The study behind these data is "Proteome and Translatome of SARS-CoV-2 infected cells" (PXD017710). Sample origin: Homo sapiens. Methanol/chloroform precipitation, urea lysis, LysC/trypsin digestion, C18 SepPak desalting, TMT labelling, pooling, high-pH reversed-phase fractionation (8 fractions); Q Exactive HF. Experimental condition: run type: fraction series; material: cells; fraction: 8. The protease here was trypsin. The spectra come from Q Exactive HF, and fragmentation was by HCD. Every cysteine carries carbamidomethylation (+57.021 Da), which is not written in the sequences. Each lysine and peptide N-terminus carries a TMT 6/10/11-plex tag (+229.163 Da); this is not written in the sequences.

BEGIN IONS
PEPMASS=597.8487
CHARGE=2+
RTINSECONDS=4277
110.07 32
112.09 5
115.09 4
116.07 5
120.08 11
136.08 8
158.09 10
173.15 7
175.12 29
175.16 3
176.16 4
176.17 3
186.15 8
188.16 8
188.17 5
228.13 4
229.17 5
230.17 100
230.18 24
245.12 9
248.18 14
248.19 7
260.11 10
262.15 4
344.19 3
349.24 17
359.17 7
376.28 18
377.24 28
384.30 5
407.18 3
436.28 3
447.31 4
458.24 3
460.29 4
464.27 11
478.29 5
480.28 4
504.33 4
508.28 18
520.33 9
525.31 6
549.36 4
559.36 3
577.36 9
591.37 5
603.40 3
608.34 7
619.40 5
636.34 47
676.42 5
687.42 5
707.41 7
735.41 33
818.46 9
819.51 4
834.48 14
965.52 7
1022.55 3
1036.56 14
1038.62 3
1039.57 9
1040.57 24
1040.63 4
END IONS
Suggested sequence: FMQVVVSR (almost certain)
Modified residues: only the fixed ones; Bond coverage: 7 of 7; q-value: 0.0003; Species: Homo sapiens; Measured neutral mass: 1193.683 Da
Matched peaks: 230.17 cleaved tag | 636.34 b3 | 735.41 b4 | 175.12 y1 | 377.24 b1 | 508.28 b2 | 349.24 a1 | 834.48 b5 | 120.08 F immonium | 158.09 y1-NH3 | 818.46 y7 | 245.12 y2-NH3 | 707.41 a4 | 359.17 int MQV | 608.34 a3 | 687.42 y6 | 112.09 R-NH3 immonium | 262.15 y2 | 460.29 y4 | 480.28 a2 | 344.19 y3-NH3 | 458.24 int MQVV | 559.36 y5